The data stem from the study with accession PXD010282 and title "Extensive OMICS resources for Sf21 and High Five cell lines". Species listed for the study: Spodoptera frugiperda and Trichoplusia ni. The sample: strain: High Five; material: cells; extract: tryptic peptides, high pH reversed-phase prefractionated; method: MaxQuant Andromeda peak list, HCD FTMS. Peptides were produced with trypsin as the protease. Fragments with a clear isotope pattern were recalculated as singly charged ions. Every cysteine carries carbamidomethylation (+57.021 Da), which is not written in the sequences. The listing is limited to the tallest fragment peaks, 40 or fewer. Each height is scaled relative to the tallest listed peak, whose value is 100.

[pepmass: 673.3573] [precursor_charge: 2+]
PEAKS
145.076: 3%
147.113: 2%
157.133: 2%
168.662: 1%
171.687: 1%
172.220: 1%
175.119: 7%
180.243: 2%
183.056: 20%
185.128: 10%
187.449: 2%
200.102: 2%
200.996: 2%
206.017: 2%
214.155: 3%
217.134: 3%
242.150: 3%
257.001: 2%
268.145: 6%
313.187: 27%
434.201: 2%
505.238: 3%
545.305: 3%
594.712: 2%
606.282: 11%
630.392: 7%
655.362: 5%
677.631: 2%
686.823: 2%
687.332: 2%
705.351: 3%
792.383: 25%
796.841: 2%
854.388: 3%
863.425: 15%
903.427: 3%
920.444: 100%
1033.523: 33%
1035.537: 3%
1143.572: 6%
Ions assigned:
- a2, 157.13
- y1, 175.12
- b2, 185.13
- int(AQ), 200.10
- int(QI-CO), 214.16
- int(QI), 242.15
- b3, 313.19
- y4, 434.20
- y5, 505.24
- y6, 606.28
- y7-H2O, 687.33
- y7, 705.35
- y8, 792.38
- y9, 863.43
- y10-NH3, 903.43
- y10, 920.44
- y11, 1033.52
- y12-H2O, 1143.57
Best match: LAQIGASVTASGDR (confidence 99%)
Mods: none
Elemental formula: C55H96N18O21
Precursor mass error: +0.2 ppm
Source protein: Cytochrome b-c1 complex subunit 2, mitochondrial-like (LOC113496410, A0A7E5VSY1)
Protein positions: 97-110
Observed mass: 1344.700 Da